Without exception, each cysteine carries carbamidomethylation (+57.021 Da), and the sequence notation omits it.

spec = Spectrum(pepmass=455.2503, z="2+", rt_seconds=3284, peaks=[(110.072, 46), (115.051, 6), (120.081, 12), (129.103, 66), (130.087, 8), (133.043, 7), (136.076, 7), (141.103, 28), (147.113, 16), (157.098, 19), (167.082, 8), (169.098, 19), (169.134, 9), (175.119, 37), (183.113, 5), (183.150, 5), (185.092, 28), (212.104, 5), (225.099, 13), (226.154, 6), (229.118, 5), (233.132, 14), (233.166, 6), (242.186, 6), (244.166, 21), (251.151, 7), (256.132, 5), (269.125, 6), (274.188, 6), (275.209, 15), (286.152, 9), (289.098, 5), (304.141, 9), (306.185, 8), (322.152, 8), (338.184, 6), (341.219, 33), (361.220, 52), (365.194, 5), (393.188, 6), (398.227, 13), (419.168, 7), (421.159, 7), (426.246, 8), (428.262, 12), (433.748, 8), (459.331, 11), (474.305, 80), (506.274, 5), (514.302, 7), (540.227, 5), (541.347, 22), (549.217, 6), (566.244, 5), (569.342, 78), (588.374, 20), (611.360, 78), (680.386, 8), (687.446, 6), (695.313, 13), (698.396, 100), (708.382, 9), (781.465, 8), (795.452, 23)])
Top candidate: [+43.0058]-APSHLSVR
Match confidence: confident, 99%
Close rivals: none
PTMs: carbamylation on the N-terminus
Formula: C38H64N14O12
Precursor error: +3.6 ppm
Explained intensity: 50%
Bond coverage: 7 of 7
Measured neutral mass: 908.486 Da
Annotated peaks: y6 = 698.40, y4 = 474.31, y5 = 611.36, y3 = 361.22, imm(H) = 110.07, y1 = 175.12, int. PS = 185.09, y7 = 795.45, int. PS-CO = 157.10, y7++ = 398.23, int. SH = 225.10, int. PSH-H2O = 304.14, y5++ = 306.19, y6-H2O = 680.39, int. PS-H2O = 167.08, int. PSH = 322.15, int. HL = 251.15, int. SHL = 338.18, y2 = 274.19, b1 = 115.05, b2 = 212.10
Probably co-isolated: M[+15.9949]ICQQVEAIKK [z=3] - y1 = 147.11, y2 = 275.21, b3 = 421.16, y4 = 459.33, b4 = 549.22, y5 = 588.37, y6 = 687.45

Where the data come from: Species: Homo sapiens. Method study testing whether an ultra-tolerant (±500 Da) Sequest database search can assign the many unmatched MS/MS spectra in shotgun proteomics as peptides carrying known or unknown modifications. A deep HEK293T cell proteome dataset, fractionated into 12 fractions each acquired twice, served as test data. Sample conditions: strain: HEK293T; material: cells; method: Q Exactive, data-dependent MS/MS. The protease used was trypsin. The fragments were produced by HCD.